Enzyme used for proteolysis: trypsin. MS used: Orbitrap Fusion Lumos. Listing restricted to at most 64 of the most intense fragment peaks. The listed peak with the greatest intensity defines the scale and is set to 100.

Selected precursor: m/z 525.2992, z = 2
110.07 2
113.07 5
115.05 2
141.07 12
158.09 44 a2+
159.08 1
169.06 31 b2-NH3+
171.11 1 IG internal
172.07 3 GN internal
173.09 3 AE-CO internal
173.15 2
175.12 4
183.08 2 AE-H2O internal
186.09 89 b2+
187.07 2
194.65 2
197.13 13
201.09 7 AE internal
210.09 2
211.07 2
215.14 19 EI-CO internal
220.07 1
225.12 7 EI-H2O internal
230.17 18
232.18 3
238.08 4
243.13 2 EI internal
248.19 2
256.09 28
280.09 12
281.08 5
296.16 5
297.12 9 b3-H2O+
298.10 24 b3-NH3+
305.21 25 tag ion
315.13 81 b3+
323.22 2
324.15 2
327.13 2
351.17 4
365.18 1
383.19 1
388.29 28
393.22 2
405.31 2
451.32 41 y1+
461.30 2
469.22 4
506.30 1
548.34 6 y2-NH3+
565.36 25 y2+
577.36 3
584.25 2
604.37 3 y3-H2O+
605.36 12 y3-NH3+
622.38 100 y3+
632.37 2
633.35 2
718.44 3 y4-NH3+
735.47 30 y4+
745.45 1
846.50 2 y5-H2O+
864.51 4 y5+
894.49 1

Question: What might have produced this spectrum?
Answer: NAEIGNK(tmtpro)
Confidence in the match: 99%

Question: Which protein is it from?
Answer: Dolichyl-diphosphooligosaccharide--protein glycosyltransferase subunit STT3A (Stt3a, P46978), residues 665 to 671 (shared; other genes: 1).

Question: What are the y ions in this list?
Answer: y1, y2, y3, y4 and y5.

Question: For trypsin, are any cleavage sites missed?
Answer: No, none.